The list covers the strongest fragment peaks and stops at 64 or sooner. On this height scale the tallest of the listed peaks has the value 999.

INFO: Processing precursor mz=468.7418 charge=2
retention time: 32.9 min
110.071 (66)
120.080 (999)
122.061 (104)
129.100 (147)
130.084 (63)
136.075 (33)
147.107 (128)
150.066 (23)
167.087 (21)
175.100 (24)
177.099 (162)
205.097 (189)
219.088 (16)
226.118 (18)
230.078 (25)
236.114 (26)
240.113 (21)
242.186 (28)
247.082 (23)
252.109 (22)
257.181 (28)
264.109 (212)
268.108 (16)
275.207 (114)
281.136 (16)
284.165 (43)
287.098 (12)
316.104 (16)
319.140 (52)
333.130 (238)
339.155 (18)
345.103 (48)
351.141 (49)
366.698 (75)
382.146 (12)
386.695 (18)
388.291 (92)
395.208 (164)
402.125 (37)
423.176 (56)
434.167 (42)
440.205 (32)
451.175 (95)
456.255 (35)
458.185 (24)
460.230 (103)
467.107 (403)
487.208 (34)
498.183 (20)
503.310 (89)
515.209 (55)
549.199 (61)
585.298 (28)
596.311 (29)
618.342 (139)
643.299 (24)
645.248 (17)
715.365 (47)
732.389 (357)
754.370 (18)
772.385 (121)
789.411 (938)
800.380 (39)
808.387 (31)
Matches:
1) FGNDDLKK, probability 99%
Error: -2.3 ppm
Matched intensity: 63%
Matched peaks:
110.071 (66) (?)
120.080 (999) (Imm-F)
122.061 (104) (?)
129.100 (147) (?)
130.084 (63) (y1-NH3)
136.075 (33) (?)
147.107 (128) (?)
150.066 (23) (?)
167.087 (21) (?)
175.100 (24) (?)
177.099 (162) (a2)
205.097 (189) (b2)
219.088 (16) (?)
226.118 (18) (?)
230.078 (25) (ND internal)
236.114 (26) (?)
240.113 (21) (?)
242.186 (28) (LK internal)
247.082 (23) (?)
252.109 (22) (?)
257.181 (28) (?)
264.109 (212) (?)
268.108 (16) (?)
275.207 (114) (y2)
281.136 (16) (?)
284.165 (43) (?)
287.098 (12) (GND internal)
316.104 (16) (?)
319.140 (52) (b3)
333.130 (238) (?)
339.155 (18) (?)
345.103 (48) (NDD internal)
351.141 (49) (?)
366.698 (75) (y6^2)
382.146 (12) (?)
386.695 (18) (y7-NH3^2)
388.291 (92) (y3)
395.208 (164) (y7^2)
402.125 (37) (GNDD internal)
423.176 (56) (?)
434.167 (42) (b4)
440.205 (32) (?)
451.175 (95) (?)
456.255 (35) (?)
458.185 (24) (NDDL internal)
460.230 (103) (p-NH3^2)
467.107 (403) (?)
487.208 (34) (?)
498.183 (20) (?)
503.310 (89) (?)
515.209 (55) (?)
549.199 (61) (b5)
585.298 (28) (?)
596.311 (29) (?)
618.342 (139) (y5)
643.299 (24) (?)
645.248 (17) (b6-NH3)
715.365 (47) (y6-NH3)
732.389 (357) (y6)
754.370 (18) (?)
772.385 (121) (y7-NH3)
789.411 (938) (y7)
800.380 (39) (?)
808.387 (31) (?)

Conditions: This one is from Paramecium triaurelia. Digested with trypsin. Recorded on LTQ Orbitrap Elite.